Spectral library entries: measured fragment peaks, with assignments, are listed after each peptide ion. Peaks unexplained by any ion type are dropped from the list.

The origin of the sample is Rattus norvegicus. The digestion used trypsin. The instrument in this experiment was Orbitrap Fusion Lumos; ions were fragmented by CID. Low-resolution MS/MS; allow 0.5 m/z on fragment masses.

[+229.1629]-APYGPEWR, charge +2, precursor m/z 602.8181
273.20 [0.17] <a1+> | 301.15 [0.48] <b1+> | 344.12 [0.08] <y2-NH3+> | 361.17 [0.67] <y2+> | 452.74 [0.03] <y7++> |
561.31 [0.09] <b3+> | 593.69 [0.23] <prec-H2O++> | 618.29 [0.08] <b4+> | 644.29 [0.05] <y5+> | 715.44 [0.07] <b5+> |
816.44 [0.09] <a6+> | 844.42 [1.00] <b6+> | 904.43 [0.69] <y7+> | 905.42 [0.04] <y7+ isotope> | 1002.48 [0.03] <a7+> |
1030.48 [0.09] <b7+>
How sure: 0.99

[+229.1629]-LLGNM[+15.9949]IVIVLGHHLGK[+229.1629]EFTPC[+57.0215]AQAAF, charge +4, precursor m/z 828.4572
753.54 [0.97] <b12++> | 764.23 [0.23] <y7+> | 774.35 [0.20] <b5+> | 844.02 [0.84] <b19-H2O+++> | 847.35 [0.18] <y8-H2O+> |
850.00 [0.58] <b19+++> | 887.40 [0.27] <b6+> | 959.38 [0.83] <b22+++> | 986.50 [0.17] <b7+> | 1002.12 [1.00] <b23+++> |
1025.84 [0.77] <b24+++>
How sure: 0.99

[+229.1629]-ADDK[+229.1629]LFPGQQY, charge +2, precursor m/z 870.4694
416.25 [0.13] <b2+> | 531.28 [0.32] <b3+> | 574.96 [0.21] <b6++> | 592.22 [0.47] <y5+> | 593.22 [0.03] <y5+ isotope> |
651.83 [0.08] <b8++> | 715.90 [0.33] <b9++> | 739.29 [0.11] <y6+> | 779.98 [0.59] <b10++> | 852.49 [0.05] <y7+> |
853.38 [0.03] <y7+ isotope> | 861.78 [0.25] <prec-H2O++> | 888.48 [0.05] <b4+> | 1001.63 [0.27] <b5+> | 1120.76 [0.11] <a6+> |
1148.67 [1.00] <b6+> | 1149.63 [0.04] <b6+ isotope> | 1209.70 [0.39] <y8+> | 1302.74 [0.03] <b8+> | 1324.68 [0.15] <y9+> |
1430.89 [0.05] <b9+>
How sure: 0.99

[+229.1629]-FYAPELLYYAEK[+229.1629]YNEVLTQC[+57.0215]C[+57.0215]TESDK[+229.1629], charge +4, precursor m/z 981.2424
376.27 [0.16] <y1+> | 491.24 [0.14] <y2+> | 578.33 [0.40] <y3+> | 679.31 [0.14] <y9++> | 707.43 [0.18] <y4+> |
785.38 [0.98] <y11++> | 808.38 [0.24] <y5+> | 809.36 [0.15] <y5+ isotope> | 968.43 [0.26] <y6+> | 969.54 [0.17] <y6+ isotope> |
974.17 [0.14] <b12++> | 1055.90 [0.54] <b13++> | 1112.90 [0.20] <b14++> | 1128.53 [0.25] <y7+> | 1129.60 [0.17] <y7+ isotope> |
1177.44 [0.66] <b15++> | 1226.60 [0.32] <b8+ or b16++> | 1256.50 [0.15] <y8+> | 1283.60 [1.00] <b17++> | 1334.09 [0.45] <b18++> |
1357.69 [0.14] <y9+> | 1398.12 [0.63] <b19++>
How sure: 0.99

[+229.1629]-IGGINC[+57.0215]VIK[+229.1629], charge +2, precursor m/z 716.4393
343.27 [0.25] <b1+> | 376.26 [0.40] <y1+> | 457.21 [0.14] <b3+> | 489.36 [0.23] <y2+> | 570.29 [0.15] <b4+> |
684.36 [0.58] <b5+> | 707.33 [1.00] <prec-H2O++> | 748.52 [0.33] <y4+> | 844.38 [0.29] <b6+> | 862.39 [0.33] <y5+> |
943.52 [0.40] <b7+> | 1056.58 [0.50] <b8+> | 1089.66 [0.94] <y8+>
How sure: 0.99